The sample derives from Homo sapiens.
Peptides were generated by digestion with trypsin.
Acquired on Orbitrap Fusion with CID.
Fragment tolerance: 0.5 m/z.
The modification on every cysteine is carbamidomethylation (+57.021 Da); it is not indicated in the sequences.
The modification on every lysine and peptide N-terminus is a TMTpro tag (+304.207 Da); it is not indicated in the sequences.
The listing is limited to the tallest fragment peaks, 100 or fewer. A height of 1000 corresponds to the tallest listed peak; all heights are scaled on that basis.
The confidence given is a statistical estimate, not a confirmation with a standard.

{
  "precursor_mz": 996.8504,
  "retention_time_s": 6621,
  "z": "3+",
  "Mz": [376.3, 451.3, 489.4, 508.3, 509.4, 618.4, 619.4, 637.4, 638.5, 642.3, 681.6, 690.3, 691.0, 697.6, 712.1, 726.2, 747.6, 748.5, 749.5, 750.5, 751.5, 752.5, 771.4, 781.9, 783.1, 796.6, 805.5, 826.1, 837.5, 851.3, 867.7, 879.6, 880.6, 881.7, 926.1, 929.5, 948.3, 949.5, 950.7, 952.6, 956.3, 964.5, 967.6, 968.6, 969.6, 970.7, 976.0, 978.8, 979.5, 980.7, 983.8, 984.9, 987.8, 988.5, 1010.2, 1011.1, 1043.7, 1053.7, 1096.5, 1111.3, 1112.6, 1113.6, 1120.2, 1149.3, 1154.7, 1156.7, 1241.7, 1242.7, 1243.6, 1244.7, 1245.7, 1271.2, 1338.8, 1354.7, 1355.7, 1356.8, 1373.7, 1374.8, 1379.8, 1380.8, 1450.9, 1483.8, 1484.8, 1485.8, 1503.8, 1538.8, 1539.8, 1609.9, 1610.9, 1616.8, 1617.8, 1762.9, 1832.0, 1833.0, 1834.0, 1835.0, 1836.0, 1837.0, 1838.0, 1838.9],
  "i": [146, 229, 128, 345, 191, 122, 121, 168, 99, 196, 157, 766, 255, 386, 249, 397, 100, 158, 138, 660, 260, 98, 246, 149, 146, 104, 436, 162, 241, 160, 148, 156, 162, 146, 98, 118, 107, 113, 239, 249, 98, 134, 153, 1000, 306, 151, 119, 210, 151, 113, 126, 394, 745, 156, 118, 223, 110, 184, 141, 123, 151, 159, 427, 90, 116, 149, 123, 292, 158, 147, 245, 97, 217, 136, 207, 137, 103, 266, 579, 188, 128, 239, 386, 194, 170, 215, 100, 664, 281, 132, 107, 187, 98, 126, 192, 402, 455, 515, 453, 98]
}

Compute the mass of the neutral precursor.
The m/z less the proton mass (1.00728), all multiplied by 3, is 2987.529 Da.

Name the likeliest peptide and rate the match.
SLFTSQPSGEAEAPQTTDSPTTK [firm]

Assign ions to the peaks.
451.3 y1; 726.2 y11 2+; 750.5 y4; 751.5 y4 isotope; 796.6 b13-H2O 2+; 805.5 b13 2+; 826.1 y13 2+; 837.5 y5; 952.6 y6; 968.6 b6 or b16 2+; 1010.2 b17-H2O 2+; 1011.1 y17 2+; 1053.7 y7; 1111.3 b19-H2O 2+; 1120.2 b19 2+; 1154.7 y8; 1242.7 y21 2+; 1338.8 b10; 1379.8 y10; 1380.8 y10 isotope; 1450.9 y11; 1538.8 b12; 1539.8 b12 isotope; 1609.9 b13; 1610.9 b13 isotope; 1835.0 b15; 1836.0 b15 isotope

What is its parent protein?
Inactive tyrosine-protein kinase PEAK1 (PEAK1, Q9H792), residues 819 to 841.

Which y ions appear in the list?
y1, y4, y5, y6, y7, y8, y10, y11, y13, y17 and y21.

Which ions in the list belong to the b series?
b10, b12, b13, b15 and b19.

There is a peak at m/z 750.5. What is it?
That peak, m/z 750.5, is y4: the last 4 residues (PTTK), charge 1+.